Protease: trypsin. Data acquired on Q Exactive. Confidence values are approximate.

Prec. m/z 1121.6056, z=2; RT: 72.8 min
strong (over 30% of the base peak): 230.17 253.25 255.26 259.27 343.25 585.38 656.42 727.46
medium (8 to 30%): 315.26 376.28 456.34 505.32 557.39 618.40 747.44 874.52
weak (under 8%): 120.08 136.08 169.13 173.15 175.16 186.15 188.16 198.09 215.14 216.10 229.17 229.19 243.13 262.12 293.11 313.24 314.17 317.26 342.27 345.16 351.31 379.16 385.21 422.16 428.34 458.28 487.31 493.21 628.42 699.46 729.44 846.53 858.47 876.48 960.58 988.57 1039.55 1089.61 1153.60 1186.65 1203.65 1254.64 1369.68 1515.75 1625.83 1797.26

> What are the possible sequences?
[TMT6plex]-ILEAAFNTNYEEIEK[TMT6plex] [confident, 99%]

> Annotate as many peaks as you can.
y1 (376.28) | y2 (505.32) | y3 (618.40) | y4 (747.44) | y5 (876.48) | y6 (1039.55) | y7 (1153.60) | y8 (1254.64) | y10 (1515.75) | b1 (343.25) | b2 (456.34) | b3 (585.38) | b4 (656.42) | b5 (727.46) | b6 (874.52) | b7 (988.57) | b8 (1089.61) | b9 (1203.65) | y2-H2O (487.31) | y4-H2O (729.44) | y5-H2O (858.47) | a1 (315.26) | a2 (428.34) | a3 (557.39) | a4 (628.42) | a5 (699.46) | a6 (846.53) | internal-NT-H2O (198.09) | internal-LE-CO (215.14) | internal-NT (216.10) | internal-LE (243.13) | internal-FN (262.12) | internal-YE (293.11) | internal-LEA (314.17) | internal-TNY (379.16) | internal-LEAA (385.21) | internal-YEE (422.16) | internal-NTNY (493.21) | F immonium (120.08) | Y immonium (136.08) | whole tag (230.17)

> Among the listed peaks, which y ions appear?
y1, y2, y3, y4, y5, y6, y7, y8 and y10.

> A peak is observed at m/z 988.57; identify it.
The m/z 988.57 peak is b7, meaning the first 7 residues (ILEAAFN), charge 1+.

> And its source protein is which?
Provicilin (P02854, Pisum sativum), residues 168 to 182; the same sequence is also encoded elsewhere (other genes: 8).